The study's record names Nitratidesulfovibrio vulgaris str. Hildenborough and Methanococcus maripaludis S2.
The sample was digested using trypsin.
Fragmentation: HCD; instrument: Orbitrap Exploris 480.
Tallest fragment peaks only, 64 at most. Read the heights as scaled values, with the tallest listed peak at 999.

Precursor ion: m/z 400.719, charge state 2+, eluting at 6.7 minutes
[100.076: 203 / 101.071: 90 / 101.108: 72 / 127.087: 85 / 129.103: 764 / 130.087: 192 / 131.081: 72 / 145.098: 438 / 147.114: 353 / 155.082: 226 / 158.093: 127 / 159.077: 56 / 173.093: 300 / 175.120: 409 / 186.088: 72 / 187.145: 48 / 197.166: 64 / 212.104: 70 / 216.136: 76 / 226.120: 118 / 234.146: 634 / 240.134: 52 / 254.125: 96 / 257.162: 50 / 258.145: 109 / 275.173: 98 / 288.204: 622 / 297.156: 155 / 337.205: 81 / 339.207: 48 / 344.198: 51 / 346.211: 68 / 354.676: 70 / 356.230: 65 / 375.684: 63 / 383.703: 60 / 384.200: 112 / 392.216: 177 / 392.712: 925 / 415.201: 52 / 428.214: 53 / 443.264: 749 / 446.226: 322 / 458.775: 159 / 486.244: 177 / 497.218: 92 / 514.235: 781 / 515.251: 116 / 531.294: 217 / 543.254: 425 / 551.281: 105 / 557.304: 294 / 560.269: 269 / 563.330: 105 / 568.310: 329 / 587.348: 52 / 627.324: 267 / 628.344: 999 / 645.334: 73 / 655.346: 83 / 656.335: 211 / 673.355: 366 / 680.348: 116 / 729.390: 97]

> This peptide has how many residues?
A total of 8 residues.

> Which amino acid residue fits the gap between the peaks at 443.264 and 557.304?
A gap of 114.040 fits asparagine (N), residue mass 114.043.

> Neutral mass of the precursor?
799.423 Da [(m/z − 1.00728) × 2].

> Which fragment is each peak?
y1 +K (147.114), y2 +Q (275.173), y3 +A (346.211), y4 +P (443.264), y5 +N (557.304), y6 +A (628.344), y7 +T (729.390), b2 +AT (173.093), y1-H2O (129.103), y1-NH3 (130.087), y2-H2O (257.162), y2-NH3 (258.145), b2-H2O (155.082), b3-H2O (226.120), a2 (145.098), a3 (216.136), int. PAQ (297.156), Imm-Q (101.071), Imm-K (101.108)

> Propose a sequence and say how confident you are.
ATANPAQK, almost certain, 99%

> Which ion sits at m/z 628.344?
The ion observed at m/z 628.344 is y6. It represents the last 6 residues (ANPAQK), charge 1+.

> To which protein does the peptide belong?
OstA family protein (Dvul_1507, A0A0H3A8B5, Nitratidesulfovibrio vulgaris), residues 31 to 38.

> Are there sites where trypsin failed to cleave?
Zero.

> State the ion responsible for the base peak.
The ion at m/z 628.344 is y6, corresponding to the last 6 residues (ANPAQK), charge 1+.